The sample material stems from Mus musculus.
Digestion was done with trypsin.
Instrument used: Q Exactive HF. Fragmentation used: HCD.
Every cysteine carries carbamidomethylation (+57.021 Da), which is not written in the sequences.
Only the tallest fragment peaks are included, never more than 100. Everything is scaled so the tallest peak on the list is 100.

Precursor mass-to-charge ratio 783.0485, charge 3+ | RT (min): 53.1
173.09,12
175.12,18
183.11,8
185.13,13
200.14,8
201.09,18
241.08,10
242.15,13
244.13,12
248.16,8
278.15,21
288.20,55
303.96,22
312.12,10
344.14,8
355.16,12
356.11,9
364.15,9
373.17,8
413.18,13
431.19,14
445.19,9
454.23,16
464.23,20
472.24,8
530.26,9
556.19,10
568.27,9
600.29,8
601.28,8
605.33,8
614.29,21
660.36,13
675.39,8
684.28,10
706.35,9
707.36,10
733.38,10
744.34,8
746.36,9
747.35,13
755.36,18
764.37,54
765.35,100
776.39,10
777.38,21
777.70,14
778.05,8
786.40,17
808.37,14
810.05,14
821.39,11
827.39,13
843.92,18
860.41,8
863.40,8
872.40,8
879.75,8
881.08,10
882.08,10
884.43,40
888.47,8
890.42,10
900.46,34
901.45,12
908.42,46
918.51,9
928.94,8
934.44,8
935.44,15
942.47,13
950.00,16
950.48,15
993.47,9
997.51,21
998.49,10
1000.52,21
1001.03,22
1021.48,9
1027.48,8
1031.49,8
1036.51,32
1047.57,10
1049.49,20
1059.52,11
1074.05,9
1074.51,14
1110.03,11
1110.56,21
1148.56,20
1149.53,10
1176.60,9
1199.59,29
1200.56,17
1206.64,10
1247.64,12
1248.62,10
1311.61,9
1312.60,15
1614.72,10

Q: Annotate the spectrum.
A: y2 +MK = 278.15 | y3 +W = 464.23 | y5 +LE = 706.35 | y6 +D = 821.39 | y7 +S = 908.42 | y8 +K = 1036.51 | y9 +Y = 1199.59 | y9++ = 600.29 | y12++ +DNV = 764.37 | y13 +S = 1614.72 | y17++ = 1074.51 | y18++ +A = 1110.03 | b2 +KA = 200.14 | b5 +YEL = 605.33 | b6 +Q = 733.38 | b8 +SD = 935.44 | b9 +N = 1049.49 | b10 +V = 1148.56 | b11 +Y = 1311.61 | b16++ = 942.47 | y7-H2O = 890.42 | y14-NH3++ = 863.40 | b2-NH3 = 183.11 | b9-H2O = 1031.49 | b13-NH3++ = 755.36 | precursor-NH3+++ = 777.38 | int AYE = 364.15 | int SDLE = 445.19

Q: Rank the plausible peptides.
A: KAYELQSDNVYKSDLEWMK
Estimated probability: 0.99
Next best: none

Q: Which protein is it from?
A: Nebulin (Neb, A0A571BF58), residues 4341 to 4359.